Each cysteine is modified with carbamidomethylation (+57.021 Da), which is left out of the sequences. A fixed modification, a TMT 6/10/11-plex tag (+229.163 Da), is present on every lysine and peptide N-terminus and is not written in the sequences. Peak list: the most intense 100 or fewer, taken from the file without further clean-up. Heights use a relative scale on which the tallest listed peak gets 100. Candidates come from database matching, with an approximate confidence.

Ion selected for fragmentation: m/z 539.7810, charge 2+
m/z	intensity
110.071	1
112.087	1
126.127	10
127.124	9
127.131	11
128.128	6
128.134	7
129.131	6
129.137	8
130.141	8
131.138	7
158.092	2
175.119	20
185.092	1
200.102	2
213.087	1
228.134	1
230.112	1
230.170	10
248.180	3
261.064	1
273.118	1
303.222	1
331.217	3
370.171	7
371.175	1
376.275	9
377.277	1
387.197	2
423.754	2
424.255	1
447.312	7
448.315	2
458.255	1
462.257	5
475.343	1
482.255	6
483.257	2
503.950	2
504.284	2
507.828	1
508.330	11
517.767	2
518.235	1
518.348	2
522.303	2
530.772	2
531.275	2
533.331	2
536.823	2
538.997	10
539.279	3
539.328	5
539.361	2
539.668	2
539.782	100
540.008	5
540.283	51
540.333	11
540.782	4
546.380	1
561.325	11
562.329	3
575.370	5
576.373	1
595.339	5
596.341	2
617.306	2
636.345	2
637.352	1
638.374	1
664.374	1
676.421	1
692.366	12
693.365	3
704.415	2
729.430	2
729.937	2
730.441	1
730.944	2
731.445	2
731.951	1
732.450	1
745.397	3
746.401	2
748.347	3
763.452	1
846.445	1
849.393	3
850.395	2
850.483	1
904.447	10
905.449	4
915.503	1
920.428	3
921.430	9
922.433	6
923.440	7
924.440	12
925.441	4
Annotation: 175.119 [y1+] | 387.197 [y3+] | 518.235 [y4+] | 617.306 [y5+] | 748.347 [y6+] | 331.217 [b1+] | 462.257 [b2+] | 561.325 [b3+] | 692.366 [b4+] | 904.447 [b6+] | 158.092 [y1-NH3+] | 273.118 [y2-NH3+] | 370.171 [y3-NH3+] | 303.222 [a1+] | 533.331 [a3+] | 664.374 [a4+] | 530.772 [parent-H2O++] | 539.782 [parent++] | 112.087 [imm(R-NH3)] | 230.170 [whole tag] | 126.127 [tag reporter] | 127.124 [tag reporter] | 127.131 [tag reporter] | 128.128 [tag reporter] | 128.134 [tag reporter] | 129.131 [tag reporter] | 129.137 [tag reporter] | 130.141 [tag reporter] | 131.138 [tag reporter] | 371.175 [y3-NH3+ iso1] | 531.275 [parent-H2O++ iso1] | 540.283 [parent++ iso1] | 540.782 [parent++ iso2] | 562.329 [b3+ iso1] | 693.365 [b4+ iso1] | 905.449 [b6+ iso1]
Leading candidate: TMVMPDR
Chance of being right: 0.95
PTMs: only the fixed ones; Chemical formula: C42[13C]4H80N11[15N]O13S2; Mass error: -3.6 ppm; Cleavages seen: 5 of 6; Source protein: GYF domain-containing protein (CTHT_0064880, G0SG34); Location: 705-711; Taxon: Chaetomium thermophilum; Order taken from the database: P5-D6

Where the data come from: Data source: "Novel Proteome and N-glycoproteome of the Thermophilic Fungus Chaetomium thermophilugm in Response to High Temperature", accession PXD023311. Source species: Thermochaetoides thermophila. Experimental condition: strain: CGMCC 3.17990; material: mycelium; medium: CCM medium; time: 3 days growth; temperature: 30, 50 and 55 °C mixed in one TMT set; fraction: 4. The peptides come from proteins digested with trypsin. MS2 spectra: HCD, acquired on Q Exactive Plus.